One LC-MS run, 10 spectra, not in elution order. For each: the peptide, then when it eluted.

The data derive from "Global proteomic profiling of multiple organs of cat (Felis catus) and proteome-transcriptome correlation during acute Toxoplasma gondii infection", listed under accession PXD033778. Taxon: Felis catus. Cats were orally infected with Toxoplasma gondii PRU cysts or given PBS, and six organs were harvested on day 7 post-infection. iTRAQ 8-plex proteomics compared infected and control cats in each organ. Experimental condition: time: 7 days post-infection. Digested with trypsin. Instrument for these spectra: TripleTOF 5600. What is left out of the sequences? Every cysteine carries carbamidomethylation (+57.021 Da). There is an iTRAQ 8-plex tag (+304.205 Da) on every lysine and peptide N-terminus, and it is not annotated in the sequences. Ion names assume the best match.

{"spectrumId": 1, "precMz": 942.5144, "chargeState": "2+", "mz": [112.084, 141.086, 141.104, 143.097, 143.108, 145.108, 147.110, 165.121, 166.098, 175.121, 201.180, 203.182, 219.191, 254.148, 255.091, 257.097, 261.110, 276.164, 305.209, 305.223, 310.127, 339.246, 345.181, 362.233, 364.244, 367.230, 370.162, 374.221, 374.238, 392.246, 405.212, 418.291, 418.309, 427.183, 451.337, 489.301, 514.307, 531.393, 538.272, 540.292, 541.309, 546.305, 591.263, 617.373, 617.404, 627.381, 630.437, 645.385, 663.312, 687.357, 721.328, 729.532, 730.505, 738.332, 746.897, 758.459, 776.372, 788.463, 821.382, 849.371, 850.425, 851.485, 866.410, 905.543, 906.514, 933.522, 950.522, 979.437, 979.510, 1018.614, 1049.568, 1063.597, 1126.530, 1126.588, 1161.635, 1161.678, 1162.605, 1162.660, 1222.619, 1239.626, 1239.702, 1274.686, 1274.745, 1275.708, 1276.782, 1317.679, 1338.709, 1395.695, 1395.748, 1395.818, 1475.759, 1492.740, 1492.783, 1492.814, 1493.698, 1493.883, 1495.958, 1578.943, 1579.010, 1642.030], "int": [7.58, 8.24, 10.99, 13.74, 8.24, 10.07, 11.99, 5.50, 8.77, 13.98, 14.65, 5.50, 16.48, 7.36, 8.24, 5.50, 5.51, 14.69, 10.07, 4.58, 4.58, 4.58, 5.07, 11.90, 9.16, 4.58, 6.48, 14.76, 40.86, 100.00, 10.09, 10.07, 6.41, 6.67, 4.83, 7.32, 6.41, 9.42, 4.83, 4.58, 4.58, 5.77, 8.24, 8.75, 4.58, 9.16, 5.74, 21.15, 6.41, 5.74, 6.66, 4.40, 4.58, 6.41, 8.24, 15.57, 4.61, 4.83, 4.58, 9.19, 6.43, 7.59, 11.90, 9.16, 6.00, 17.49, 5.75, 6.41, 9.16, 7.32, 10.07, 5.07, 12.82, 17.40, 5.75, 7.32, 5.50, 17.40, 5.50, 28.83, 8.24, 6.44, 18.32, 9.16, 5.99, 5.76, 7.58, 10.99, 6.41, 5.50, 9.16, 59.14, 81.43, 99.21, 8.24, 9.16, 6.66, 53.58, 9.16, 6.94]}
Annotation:
- b1, 392.246
- y13, 1492.783
- y10, 1239.626
- b4, 645.385
- precursor-H2O 2+, 933.522
- b5, 758.459
- y2, 276.164
- y1, 175.121
- y9, 1126.530
- y7, 866.410
- y3, 405.212
- y7-NH3, 849.371
- a1, 364.244
- b4-H2O, 627.381
- b6, 905.543
- y13-NH3, 1475.759
- y5, 591.263
- y13 2+, 746.897
- y11, 1338.709
- b2, 489.301
- b7, 1018.614
- y6-NH3, 721.328
- internal-PGVLF, 514.307
- y6, 738.332
- y12, 1395.748
- y10-NH3, 1222.619
Shortlist:
1. SPGVLFLQFGEETR (99%)
Elution time: 46.1 minutes

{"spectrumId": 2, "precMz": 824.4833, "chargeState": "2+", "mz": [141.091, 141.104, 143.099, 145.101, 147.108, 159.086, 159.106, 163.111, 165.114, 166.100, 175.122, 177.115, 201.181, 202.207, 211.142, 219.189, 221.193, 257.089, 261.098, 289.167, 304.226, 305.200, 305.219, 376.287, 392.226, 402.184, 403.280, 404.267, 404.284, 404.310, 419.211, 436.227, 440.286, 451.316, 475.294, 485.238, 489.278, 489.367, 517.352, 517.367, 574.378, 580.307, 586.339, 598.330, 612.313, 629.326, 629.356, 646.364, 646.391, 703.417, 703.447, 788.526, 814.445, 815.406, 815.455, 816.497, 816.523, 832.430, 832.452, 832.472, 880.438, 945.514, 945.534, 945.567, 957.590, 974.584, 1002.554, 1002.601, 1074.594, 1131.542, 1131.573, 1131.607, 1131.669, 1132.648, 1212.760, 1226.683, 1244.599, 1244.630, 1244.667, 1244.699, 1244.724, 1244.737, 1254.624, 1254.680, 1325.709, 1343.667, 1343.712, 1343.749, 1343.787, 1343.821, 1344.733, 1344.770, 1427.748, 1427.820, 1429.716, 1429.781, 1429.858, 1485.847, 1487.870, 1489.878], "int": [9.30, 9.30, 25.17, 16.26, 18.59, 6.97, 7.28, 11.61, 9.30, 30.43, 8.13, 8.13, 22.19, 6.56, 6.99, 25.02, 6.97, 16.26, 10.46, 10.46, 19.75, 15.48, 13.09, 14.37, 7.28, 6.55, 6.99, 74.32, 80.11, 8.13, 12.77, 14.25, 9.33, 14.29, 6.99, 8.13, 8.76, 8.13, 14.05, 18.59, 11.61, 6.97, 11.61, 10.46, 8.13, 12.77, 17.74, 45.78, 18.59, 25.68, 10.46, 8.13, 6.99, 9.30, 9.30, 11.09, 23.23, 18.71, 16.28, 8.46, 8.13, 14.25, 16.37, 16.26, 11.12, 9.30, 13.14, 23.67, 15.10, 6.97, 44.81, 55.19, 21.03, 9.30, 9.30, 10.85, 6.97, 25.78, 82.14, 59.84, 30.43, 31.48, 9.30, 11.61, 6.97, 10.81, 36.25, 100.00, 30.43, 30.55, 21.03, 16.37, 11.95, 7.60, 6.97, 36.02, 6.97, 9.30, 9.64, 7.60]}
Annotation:
- y11, 1244.667
- b1, 404.284
- y10, 1131.607
- y6, 646.364
- b4, 703.417
- b6, 1002.601
- b5, 816.523
- b2, 517.367
- y6-NH3, 629.356
- y8, 945.534
- y7, 832.452
- y9, 1074.594
- a1, 376.287
- y4, 436.227
- y4-NH3, 419.211
- b3, 574.378
- y11-H2O, 1226.683
- y3, 289.167
- y7-NH3, 815.406
- b8, 1212.760
- a2, 489.367
- y1, 175.122
- a5, 788.526
Shortlist:
1. VLGELWPLFGGR (99%)
Elution time: 55.3 minutes

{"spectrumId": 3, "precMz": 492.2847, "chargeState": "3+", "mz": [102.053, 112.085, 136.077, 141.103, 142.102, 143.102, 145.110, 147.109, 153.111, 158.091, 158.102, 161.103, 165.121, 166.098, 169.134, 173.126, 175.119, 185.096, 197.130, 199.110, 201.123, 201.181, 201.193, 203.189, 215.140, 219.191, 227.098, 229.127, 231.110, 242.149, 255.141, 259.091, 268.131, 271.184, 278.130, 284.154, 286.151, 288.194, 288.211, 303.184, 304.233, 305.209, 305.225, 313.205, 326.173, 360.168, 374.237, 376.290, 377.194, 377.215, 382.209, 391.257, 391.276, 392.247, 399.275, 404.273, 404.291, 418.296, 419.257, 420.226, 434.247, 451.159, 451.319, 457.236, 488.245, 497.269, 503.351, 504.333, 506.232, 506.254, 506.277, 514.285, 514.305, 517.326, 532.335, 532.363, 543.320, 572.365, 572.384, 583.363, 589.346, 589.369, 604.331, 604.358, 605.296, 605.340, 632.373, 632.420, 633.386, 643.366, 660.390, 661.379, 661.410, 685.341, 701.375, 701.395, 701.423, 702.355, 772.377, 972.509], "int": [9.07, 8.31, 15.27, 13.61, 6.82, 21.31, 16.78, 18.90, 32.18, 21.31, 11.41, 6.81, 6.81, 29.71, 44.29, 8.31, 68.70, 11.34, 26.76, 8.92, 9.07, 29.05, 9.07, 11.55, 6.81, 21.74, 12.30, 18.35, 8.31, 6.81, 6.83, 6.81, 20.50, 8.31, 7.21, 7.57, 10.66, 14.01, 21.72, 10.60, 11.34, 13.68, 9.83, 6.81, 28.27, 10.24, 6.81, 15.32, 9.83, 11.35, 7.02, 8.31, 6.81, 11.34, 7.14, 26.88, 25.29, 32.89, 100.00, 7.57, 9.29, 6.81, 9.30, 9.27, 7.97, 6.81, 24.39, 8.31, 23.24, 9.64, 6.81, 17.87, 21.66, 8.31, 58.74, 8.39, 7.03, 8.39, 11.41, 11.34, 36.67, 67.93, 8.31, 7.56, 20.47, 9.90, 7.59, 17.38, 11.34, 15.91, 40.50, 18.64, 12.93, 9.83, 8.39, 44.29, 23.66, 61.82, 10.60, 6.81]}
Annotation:
- b1, 419.257
- y1, 175.119
- b3, 589.369
- y6, 702.355
- b2, 532.335
- b4, 660.390
- y4, 506.232
- y1-NH3, 158.091
- y5, 605.296
- y2-NH3, 229.127
- b4-NH3, 643.366
- whole tag, 305.209
- y3-NH3, 360.168
- y3, 377.194
- y6-NH3, 685.341
- imm. E, 102.053
- imm. R-NH3, 112.085
- a1, 391.257
- a2, 504.333
- internal-IGA, 242.149
Shortlist:
1. NIGALPVEMAR (99%)
Elution time: 30.4 minutes

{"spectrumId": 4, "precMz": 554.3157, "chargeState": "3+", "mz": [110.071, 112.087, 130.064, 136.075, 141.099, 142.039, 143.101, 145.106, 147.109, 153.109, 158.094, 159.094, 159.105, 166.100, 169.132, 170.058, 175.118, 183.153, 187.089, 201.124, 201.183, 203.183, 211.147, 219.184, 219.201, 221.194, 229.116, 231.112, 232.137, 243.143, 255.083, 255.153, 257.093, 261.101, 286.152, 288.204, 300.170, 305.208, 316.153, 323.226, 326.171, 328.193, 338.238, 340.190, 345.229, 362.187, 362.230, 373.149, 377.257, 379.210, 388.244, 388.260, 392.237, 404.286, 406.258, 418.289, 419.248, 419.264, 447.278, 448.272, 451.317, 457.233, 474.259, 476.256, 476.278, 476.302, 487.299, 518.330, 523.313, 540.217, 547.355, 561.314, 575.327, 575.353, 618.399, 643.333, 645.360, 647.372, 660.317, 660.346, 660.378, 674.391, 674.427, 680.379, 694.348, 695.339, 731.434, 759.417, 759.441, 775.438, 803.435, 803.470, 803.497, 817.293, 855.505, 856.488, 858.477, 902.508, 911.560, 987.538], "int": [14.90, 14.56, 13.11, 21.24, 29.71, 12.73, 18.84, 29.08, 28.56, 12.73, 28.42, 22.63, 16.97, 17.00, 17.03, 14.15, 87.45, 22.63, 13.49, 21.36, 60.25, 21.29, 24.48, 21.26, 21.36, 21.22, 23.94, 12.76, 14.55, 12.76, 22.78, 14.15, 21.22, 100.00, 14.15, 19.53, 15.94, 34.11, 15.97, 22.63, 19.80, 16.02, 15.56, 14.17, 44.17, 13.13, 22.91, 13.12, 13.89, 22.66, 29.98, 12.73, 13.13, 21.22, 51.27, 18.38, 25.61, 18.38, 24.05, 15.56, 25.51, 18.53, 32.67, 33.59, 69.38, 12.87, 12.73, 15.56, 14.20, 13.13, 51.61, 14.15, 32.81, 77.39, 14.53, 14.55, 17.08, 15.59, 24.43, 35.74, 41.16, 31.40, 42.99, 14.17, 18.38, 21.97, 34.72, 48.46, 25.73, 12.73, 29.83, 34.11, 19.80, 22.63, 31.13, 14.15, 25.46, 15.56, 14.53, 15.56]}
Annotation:
- y1, 175.118
- b4, 575.353
- b3, 476.278
- a4, 547.355
- y6, 759.417
- y3, 345.229
- b5, 674.427
- y5, 660.346
- b6, 803.470
- y4, 474.259
- y1-NH3, 158.094
- b2, 419.248
- y7, 858.477
- b1, 362.230
- imm. W, 159.094
- y2, 288.204
- y4-NH3, 457.233
- y3-NH3, 328.193
- b7, 902.508
- y8, 987.538
- imm. R-NH3, 112.087
- internal-WEG, 373.149
Shortlist:
1. GGGVVEVVWEGLR (99%)
Elution time: 46.4 minutes

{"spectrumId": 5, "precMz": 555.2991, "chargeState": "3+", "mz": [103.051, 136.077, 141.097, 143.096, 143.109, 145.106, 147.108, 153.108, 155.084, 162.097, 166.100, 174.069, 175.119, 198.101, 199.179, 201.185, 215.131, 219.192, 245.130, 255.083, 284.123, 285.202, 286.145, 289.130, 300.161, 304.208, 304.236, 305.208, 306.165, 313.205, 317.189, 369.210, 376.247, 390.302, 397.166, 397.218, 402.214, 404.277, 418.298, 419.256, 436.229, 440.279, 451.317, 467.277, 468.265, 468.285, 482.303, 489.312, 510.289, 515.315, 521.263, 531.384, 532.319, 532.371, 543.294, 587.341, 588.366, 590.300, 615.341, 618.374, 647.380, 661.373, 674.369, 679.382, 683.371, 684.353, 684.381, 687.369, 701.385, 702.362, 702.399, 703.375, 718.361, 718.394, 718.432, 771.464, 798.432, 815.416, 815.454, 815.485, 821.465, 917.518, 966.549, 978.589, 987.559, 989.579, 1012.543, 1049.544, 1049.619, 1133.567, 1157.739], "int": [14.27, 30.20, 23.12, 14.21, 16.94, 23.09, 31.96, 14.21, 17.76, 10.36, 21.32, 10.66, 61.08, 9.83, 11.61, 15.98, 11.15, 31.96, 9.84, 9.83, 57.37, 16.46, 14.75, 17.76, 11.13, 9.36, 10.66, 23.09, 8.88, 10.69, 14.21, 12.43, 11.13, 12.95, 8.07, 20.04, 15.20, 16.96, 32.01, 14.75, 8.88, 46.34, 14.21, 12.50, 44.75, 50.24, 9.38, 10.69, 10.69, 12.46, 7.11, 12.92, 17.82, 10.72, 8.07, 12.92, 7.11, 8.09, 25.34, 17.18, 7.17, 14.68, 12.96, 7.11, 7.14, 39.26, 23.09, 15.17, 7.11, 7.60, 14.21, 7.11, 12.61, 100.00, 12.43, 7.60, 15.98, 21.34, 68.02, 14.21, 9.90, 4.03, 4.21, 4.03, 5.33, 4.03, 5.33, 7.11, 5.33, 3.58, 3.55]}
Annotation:
- y6, 718.394
- y7, 815.454
- y1, 175.119
- internal-PGE, 284.123
- b1, 468.285
- a1, 440.279
- b3-H2O, 684.353
- imm. Y, 136.077
- b2, 615.341
- y4, 532.319
- y2-NH3, 289.130
- y7-NH3, 798.432
- y3-NH3, 402.214
- y5, 661.373
- a3, 674.369
- a2, 587.341
- y2, 306.165
- y10-NH3 2+, 590.300
- y9, 1049.544
Shortlist:
1. YFSFPGELLMR (99%)
Elution time: 52.7 minutes

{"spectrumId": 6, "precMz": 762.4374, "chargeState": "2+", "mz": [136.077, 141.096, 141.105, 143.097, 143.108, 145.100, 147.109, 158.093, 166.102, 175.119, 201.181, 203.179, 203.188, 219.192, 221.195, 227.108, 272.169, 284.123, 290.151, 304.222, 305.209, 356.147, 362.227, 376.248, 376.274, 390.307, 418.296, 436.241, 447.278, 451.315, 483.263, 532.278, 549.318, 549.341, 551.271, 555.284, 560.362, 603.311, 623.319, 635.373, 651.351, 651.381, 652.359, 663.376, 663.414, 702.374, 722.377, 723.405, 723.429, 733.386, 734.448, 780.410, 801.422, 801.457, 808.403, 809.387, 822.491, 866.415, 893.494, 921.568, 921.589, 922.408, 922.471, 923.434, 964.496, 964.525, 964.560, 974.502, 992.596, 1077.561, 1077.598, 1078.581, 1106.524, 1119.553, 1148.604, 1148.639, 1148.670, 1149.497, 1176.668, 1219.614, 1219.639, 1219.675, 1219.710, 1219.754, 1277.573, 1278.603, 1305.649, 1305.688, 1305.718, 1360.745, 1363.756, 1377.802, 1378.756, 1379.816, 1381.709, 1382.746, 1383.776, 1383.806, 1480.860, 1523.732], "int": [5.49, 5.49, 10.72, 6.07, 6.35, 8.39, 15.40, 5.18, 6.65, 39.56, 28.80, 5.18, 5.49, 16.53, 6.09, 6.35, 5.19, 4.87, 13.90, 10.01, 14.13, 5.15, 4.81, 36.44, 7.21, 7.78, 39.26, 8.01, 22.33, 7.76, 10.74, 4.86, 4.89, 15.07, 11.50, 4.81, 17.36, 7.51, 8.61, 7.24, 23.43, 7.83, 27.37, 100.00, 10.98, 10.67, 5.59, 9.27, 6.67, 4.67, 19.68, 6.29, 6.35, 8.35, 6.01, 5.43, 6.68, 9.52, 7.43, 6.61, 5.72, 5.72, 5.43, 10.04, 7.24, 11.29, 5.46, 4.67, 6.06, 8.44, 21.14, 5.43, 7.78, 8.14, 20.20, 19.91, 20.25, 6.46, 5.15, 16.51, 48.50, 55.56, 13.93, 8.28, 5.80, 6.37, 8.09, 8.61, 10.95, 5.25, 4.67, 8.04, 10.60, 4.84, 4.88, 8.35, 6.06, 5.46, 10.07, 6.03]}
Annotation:
- y1, 175.119
- b1, 376.248
- y9, 1077.598
- y10, 1148.639
- b3, 560.362
- whole tag, 305.209
- y2, 290.151
- y6, 702.374
- y7, 801.457
- y5, 603.311
- y8, 964.496
- b5, 822.491
- b4, 723.429
- b6, 921.568
- b7, 992.596
- imm. Y, 136.077
- y1-NH3, 158.093
- y4, 532.278
Shortlist:
1. AALYVVAIEDR (99%)
Elution time: 39.2 minutes

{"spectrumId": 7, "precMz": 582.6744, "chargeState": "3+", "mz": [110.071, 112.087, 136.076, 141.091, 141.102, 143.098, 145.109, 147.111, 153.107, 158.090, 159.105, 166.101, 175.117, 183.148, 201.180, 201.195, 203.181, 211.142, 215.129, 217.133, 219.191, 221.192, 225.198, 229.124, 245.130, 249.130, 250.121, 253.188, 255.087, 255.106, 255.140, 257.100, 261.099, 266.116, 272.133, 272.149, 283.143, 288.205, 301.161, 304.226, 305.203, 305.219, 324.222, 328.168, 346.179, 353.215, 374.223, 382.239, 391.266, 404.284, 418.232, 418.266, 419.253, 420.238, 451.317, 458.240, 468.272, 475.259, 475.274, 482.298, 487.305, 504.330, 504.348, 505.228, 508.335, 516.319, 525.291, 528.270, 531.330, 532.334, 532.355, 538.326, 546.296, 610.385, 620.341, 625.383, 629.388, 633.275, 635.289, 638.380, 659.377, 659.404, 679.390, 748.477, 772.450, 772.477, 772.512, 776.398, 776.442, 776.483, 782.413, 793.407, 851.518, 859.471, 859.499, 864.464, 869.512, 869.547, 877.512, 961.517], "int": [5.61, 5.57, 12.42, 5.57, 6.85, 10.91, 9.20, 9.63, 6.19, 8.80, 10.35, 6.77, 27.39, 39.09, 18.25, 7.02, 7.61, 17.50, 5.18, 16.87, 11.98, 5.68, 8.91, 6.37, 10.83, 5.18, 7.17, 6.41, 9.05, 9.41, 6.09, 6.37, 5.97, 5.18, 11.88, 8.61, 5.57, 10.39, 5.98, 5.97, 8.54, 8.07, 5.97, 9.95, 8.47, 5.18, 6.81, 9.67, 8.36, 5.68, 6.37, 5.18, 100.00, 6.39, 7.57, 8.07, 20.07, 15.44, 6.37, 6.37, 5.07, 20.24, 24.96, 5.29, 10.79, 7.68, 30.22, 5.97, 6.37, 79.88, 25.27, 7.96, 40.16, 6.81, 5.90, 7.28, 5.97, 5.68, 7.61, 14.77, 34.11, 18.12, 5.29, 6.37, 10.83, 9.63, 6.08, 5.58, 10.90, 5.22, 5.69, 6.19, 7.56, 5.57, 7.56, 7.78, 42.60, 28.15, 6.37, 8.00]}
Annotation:
- b1, 419.253
- b2, 532.334
- y8, 869.512
- y5, 546.296
- y6, 659.377
- y1, 175.117
- y4, 475.259
- y2-NH3, 272.133
- y1-NH3, 158.090
- b5-H2O, 859.499
- y4-H2O 2+, 229.124
- b3, 629.388
- imm. R-NH3, 112.087
Shortlist:
1. NLPFTPILASVNR (99%)
Elution time: 42.9 minutes

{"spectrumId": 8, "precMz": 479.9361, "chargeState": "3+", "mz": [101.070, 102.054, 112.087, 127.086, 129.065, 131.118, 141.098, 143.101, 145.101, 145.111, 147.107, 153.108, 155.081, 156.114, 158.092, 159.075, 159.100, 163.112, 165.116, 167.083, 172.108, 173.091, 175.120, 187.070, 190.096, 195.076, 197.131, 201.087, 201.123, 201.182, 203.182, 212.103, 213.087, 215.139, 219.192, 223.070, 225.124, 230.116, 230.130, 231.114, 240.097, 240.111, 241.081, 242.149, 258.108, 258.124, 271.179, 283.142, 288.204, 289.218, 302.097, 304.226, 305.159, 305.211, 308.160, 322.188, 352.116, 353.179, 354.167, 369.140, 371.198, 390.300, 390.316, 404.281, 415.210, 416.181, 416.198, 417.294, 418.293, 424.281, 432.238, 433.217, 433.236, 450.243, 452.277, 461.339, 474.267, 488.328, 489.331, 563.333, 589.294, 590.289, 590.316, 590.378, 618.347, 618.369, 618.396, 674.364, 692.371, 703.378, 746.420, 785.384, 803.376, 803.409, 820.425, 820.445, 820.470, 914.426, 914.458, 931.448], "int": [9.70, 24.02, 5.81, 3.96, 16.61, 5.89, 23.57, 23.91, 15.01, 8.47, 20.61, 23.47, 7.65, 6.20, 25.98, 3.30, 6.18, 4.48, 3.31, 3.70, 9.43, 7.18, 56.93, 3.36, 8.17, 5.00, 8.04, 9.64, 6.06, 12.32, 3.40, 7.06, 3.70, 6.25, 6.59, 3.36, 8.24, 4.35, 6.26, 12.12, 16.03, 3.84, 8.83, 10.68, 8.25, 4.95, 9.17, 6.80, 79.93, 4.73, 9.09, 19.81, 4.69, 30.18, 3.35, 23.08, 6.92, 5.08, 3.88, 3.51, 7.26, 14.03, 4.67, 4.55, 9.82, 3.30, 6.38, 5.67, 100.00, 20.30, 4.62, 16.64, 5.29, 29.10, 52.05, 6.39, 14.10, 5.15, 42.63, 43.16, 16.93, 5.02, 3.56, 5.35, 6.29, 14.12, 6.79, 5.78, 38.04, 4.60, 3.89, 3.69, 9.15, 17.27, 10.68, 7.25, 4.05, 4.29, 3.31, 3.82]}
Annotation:
- b1, 418.293
- y1, 175.120
- y4, 563.333
- b2, 489.331
- y5, 692.371
- whole tag, 305.211
- y3, 450.243
- y1-NH3, 158.092
- imm. E, 102.054
- y2, 322.188
- y6-NH3, 803.409
- y3-NH3, 433.217
- b3, 618.369
- precursor-NH3 3+, 474.267
- a1, 390.300
- y6, 820.425
- imm. Q, 101.070
- a2, 461.339
- imm. R-NH3, 112.087
- y5-H2O, 674.364
- a3, 590.378
- y2-NH3, 305.159
- b4, 746.420
- y7-H2O, 931.448
Shortlist:
1. LAEQELQFR (99%)
Elution time: 30.1 minutes

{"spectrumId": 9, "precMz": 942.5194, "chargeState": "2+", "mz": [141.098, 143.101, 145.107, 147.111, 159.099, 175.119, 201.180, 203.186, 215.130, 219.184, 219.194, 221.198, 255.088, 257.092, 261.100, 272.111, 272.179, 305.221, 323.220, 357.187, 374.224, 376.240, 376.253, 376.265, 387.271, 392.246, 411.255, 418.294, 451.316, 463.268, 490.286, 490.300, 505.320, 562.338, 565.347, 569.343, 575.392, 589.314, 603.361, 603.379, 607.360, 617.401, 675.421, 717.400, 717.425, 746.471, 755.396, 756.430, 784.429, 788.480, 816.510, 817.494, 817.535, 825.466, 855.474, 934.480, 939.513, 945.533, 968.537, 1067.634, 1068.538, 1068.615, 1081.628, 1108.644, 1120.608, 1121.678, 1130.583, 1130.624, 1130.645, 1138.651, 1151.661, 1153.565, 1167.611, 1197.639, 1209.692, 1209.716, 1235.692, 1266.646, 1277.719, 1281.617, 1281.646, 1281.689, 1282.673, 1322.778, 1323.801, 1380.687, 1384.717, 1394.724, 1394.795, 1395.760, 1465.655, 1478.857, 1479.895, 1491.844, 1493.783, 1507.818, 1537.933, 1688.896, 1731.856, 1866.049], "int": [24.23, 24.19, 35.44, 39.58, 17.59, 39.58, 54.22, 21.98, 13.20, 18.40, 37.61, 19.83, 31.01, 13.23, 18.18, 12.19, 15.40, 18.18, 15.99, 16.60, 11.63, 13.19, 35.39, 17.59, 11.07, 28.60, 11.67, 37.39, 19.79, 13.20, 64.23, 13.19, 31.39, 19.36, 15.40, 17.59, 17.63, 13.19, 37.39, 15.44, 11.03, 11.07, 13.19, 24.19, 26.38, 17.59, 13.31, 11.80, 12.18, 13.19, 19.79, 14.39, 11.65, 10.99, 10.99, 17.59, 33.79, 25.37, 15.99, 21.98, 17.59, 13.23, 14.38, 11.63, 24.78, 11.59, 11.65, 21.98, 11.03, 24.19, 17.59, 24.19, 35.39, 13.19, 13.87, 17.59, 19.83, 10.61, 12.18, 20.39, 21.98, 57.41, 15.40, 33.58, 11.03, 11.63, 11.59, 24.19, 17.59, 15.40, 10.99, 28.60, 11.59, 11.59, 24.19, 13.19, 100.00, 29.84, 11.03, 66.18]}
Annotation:
- b2, 490.286
- y1, 175.119
- b1, 376.253
- y10, 1167.611
- y8, 939.513
- b4, 717.425
- b6, 945.533
- y12, 1394.724
- b8, 1130.624
- y11, 1281.646
- a3, 575.392
- y9, 1068.538
- b3, 603.379
- y5, 607.360
- y7, 825.466
Shortlist:
1. ANINVENAFFTLAR (99%)
Elution time: 47.6 minutes

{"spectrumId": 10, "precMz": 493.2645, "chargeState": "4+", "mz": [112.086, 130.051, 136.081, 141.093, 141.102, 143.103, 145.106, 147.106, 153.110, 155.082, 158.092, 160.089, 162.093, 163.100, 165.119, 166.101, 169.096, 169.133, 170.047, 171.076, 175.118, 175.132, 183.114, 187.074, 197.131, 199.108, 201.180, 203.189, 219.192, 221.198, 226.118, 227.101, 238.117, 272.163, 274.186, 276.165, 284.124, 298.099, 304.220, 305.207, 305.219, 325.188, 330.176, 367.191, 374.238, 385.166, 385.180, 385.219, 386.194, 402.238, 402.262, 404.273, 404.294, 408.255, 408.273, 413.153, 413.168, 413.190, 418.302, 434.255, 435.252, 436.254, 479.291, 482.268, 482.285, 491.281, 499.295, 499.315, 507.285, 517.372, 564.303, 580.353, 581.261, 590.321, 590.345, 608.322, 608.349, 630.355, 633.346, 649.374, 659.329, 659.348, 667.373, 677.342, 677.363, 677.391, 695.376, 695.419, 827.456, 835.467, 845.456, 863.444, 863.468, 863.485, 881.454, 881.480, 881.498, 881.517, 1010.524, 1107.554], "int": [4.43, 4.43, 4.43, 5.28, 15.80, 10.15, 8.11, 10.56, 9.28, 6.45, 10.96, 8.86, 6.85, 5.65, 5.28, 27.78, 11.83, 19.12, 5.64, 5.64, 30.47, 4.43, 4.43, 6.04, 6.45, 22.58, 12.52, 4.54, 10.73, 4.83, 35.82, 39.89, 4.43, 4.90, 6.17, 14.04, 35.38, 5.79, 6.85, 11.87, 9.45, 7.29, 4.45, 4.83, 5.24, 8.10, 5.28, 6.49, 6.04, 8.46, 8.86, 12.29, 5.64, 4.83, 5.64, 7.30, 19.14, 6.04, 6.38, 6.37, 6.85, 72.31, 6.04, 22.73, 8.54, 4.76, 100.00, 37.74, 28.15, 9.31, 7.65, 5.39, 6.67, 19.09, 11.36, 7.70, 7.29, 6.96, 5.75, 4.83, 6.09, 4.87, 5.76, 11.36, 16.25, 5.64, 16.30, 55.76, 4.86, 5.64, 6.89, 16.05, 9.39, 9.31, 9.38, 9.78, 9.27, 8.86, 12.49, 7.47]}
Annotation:
- y4, 499.295
- b1, 436.254
- y6, 695.419
- internal-PEG, 284.124
- y1, 175.118
- b2, 507.285
- y4-NH3, 482.268
- internal-PEGE, 413.168
- b3-H2O, 590.321
- b4, 695.376
- b4-H2O, 677.363
- y9, 1010.524
- y1-NH3, 158.092
- y8, 881.480
- b6, 863.468
- y3, 402.238
- internal-VPQ, 325.188
- b3, 608.349
- b6-H2O, 845.456
- y3-NH3, 385.219
- y2, 274.186
- a2, 479.291
- a4, 667.373
- a6, 835.467
- a3, 580.353
- a1, 408.255
- imm. R-NH3, 112.086
Shortlist:
1. MATSPAPEGEPVPQVR (99%)
Elution time: 23.2 minutes